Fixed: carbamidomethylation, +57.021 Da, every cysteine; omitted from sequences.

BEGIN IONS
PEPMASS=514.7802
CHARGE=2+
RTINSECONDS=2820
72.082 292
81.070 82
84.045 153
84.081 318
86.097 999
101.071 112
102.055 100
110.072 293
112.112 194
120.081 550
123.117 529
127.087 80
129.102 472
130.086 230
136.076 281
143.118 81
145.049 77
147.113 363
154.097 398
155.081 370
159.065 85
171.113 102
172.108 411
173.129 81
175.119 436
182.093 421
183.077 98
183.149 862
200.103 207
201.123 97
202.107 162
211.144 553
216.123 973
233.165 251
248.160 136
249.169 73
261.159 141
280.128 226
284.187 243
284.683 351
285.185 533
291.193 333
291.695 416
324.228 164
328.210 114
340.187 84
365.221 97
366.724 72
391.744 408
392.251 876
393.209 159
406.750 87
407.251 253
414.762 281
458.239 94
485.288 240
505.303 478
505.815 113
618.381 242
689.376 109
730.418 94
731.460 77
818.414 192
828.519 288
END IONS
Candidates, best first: no confident match

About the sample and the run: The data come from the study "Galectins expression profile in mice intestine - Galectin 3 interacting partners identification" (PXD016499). Sample species: Mus musculus. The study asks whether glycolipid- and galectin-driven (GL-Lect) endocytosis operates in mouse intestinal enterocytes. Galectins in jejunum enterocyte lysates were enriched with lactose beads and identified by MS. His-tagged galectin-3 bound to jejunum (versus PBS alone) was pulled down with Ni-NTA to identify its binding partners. Recorded for this sample: strain: C57BL/6; material: jejunum enterocytes. The digest was prepared with trypsin. Ion dissociation was performed by HCD.